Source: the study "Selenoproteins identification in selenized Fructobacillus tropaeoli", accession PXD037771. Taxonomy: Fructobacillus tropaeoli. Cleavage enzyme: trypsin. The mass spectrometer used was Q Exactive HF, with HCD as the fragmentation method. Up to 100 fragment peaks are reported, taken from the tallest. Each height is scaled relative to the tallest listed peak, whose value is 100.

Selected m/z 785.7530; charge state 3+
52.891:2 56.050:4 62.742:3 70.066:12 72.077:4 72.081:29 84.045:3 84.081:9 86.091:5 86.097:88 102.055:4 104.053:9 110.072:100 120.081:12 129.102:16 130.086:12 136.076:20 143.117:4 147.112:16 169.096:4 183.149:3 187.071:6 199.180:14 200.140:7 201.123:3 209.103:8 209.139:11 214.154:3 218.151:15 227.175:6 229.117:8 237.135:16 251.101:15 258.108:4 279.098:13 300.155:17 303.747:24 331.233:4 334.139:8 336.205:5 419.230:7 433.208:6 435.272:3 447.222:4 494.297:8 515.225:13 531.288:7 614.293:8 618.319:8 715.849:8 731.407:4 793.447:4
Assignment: DYVHVVDLADAHILALDYLAK picked at isotope +1 - 0.90
Modified residues: none | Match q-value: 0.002 | Source protein: UDP-glucose 4-epimerase (FTRO_0070890, A0A3F3H110) | Location: 222-242 | Species: Fructobacillus tropaeoli
Fragment matches: 72.081 (imm V); 84.081 (imm K-NH3); 86.097 (imm L/I); 110.072 (imm H); 129.102 (y1-H2O); 130.086 (y1-NH3); 136.076 (imm Y); 147.112 (y1); 187.071 (int(AD)); 199.180 (int(IL-CO)); 200.140 (y2-H2O); 201.123 (y2-NH3); 209.103 (int(AH)); 209.139 (int(VH-CO)); 218.151 (y2); 227.175 (int(IL)); 229.117 (int(DL)); 237.135 (int(VH)); 251.101 (a2); 258.108 (int(ADA)); 279.098 (b2); 300.155 (int(DLA)); 331.233 (y3); 336.205 (int(VHV)); 435.272 (int(VHVV)); 494.297 (y4); 515.225 (b4); 614.293 (b5); 715.849 (b13-H2O++); 793.447 (y7)